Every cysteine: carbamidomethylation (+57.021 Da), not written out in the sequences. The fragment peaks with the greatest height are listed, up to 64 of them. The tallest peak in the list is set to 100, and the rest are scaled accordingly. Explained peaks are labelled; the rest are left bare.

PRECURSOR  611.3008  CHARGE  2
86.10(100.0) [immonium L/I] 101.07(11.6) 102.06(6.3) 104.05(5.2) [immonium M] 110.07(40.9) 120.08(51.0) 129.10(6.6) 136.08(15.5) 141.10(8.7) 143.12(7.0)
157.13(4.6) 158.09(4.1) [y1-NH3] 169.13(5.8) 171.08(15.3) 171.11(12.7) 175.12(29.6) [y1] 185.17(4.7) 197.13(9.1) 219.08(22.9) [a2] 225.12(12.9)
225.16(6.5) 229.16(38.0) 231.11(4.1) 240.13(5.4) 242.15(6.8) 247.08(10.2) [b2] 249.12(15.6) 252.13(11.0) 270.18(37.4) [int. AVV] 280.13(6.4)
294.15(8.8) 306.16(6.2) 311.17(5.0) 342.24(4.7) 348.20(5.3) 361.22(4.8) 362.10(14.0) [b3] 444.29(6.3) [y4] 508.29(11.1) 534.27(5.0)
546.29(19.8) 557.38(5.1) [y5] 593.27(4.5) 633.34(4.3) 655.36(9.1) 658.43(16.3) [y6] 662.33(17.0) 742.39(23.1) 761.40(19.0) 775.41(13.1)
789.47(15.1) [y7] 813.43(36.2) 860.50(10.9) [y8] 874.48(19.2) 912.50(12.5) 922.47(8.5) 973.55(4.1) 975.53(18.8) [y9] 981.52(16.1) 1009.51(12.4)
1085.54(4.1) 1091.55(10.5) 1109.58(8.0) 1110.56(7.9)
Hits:
1. DMDAMTLAVVR 0.99
Monoisotopic mass: 1220.5893 Da
Matched intensity: 33%
Bonds covered: 7 of 10
Source protein: Succinyl-diaminopimelate desuccinylase (dapE4, A0ABY3ZEZ4)
Measured neutral mass: 1220.587 Da
Stretches of unproven order: D1-M2, A8-V10

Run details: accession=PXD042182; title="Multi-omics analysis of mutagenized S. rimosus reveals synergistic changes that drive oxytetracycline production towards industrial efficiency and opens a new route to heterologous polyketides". Origin (species): Streptomyces rimosus subsp. rimosus. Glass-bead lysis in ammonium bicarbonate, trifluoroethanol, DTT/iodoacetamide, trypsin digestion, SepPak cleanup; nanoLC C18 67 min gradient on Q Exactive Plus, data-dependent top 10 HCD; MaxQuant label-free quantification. Sample details: material: cells. The digest was prepared with trypsin. Fragment peaks have been charge-reduced to 1+ wherever their charge could be determined.